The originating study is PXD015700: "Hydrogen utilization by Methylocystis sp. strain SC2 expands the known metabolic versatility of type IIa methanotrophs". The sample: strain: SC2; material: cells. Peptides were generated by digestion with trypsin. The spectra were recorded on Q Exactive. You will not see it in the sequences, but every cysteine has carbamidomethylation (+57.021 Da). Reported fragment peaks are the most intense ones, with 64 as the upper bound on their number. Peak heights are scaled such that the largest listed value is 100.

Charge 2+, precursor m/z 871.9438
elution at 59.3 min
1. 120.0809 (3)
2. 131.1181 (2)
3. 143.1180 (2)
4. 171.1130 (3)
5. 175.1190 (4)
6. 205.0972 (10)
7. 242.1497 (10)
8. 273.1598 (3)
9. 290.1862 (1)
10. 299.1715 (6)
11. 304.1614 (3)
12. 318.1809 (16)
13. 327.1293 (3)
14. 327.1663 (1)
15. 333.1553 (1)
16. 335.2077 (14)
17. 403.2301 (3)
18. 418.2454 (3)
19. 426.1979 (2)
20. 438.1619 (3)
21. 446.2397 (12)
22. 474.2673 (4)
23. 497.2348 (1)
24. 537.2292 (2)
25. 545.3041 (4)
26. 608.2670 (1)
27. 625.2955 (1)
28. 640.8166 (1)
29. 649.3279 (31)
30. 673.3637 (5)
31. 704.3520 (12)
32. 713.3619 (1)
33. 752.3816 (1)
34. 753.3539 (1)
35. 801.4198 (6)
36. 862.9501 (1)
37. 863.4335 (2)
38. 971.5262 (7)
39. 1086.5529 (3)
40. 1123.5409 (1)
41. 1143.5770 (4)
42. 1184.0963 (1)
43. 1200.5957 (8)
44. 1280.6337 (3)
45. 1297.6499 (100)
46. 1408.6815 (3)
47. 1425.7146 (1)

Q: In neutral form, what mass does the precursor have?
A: First m/z − 1.00728, then × 2: 1741.873 Da.

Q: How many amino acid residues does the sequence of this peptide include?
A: Residues: 17.

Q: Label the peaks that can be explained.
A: 120.08 -> F immonium; 143.12 -> internal GL-CO; 171.11 -> internal GL; 175.12 -> y1; 205.10 -> b2; 242.15 -> internal LQ; 290.19 -> a3; 299.17 -> internal GLQ; 304.16 -> y2; 318.18 -> b3; 327.13 -> internal PGGD; 403.23 -> y3; 418.25 -> a4; 426.20 -> internal PGGDV; 446.24 -> b4; 474.27 -> y4; 497.23 -> internal PGGDVA; 545.30 -> y5; 640.82 -> y13-NH3(2+); 649.33 -> y13(2+); 673.36 -> y6; 704.35 -> y14-H2O(2+); 713.36 -> y14(2+); 801.42 -> y7; 863.43 -> prec-NH3(2+); 971.53 -> y9; 1086.55 -> y10; 1143.58 -> y11; 1200.60 -> y12; 1280.63 -> y13-NH3; 1297.65 -> y13; 1408.68 -> y14-NH3; 1425.71 -> y14

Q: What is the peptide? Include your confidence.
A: FGLQPGGDVAQQAAVER (almost certain, 99%)

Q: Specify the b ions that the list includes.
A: b2, b3 and b4.

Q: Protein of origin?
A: Protein-export membrane protein SecF (secF, A0ABX6ED32, Methylocystis rosea), residues 95 to 111.

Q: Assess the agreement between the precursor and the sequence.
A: m/z (calc) = 871.9446; error = -1.0 ppm.

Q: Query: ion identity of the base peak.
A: m/z 1297.6499 is identified as y13, representing the last 13 residues (PGGDVAQQAAVER), charge 1+.